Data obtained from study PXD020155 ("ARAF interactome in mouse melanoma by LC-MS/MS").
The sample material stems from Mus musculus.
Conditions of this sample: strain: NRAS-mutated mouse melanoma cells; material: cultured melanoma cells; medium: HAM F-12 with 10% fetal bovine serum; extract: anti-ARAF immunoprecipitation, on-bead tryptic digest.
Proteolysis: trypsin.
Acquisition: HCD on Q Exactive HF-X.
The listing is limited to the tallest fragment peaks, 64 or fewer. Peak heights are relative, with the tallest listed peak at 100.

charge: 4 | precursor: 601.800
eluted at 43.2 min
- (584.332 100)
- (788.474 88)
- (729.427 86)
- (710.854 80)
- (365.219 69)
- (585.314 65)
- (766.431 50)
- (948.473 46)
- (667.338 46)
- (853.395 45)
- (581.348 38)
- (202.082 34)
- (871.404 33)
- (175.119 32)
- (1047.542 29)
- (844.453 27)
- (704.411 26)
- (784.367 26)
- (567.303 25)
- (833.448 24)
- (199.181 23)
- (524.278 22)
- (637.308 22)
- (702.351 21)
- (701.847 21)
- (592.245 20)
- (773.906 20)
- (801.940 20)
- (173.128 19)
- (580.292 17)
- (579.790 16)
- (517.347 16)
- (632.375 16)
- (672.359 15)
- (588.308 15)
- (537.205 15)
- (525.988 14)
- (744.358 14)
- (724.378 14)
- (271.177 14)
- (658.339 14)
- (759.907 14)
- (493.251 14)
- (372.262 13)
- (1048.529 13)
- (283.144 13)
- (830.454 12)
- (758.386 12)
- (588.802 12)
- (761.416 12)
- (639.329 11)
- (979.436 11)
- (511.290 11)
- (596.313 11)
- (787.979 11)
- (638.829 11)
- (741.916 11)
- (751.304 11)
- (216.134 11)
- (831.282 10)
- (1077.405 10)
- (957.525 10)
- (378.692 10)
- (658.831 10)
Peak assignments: [(704.411, "y7"), (833.448, "y8"), (948.473, "y9"), (1047.542, "y10"), (524.278, "y10(2+)"), (588.308, "y11(2+)"), (638.829, "y12(2+)"), (667.338, "y13(2+)"), (710.854, "y14(2+)"), (493.251, "b4"), (637.308, "b6"), (784.367, "b7"), (871.404, "b8"), (216.134, "y2-18"), (579.790, "y11-17(2+)"), (658.339, "y13-18(2+)"), (658.831, "y13-17(2+)"), (701.847, "y14-18(2+)"), (702.351, "y14-17(2+)"), (758.386, "y15-18(2+)"), (853.395, "b8-18"), (580.292, "y11-17(2+)+i"), (639.329, "y12(2+)+i")]
Interpretation: NLHQSGFSLSGTQVDEGVRSASK (0.99)
Modified residues: none
Formula: C100H162N32O37
Cleavages seen: 12 of 22
Protein: Dihydropyrimidinase-related protein 3 (Dpysl3, Q62188)
Precursor neutral mass: 2403.171 Da
Residues whose order the peaks leave open: N1-Q4, S5-G6, G17-K23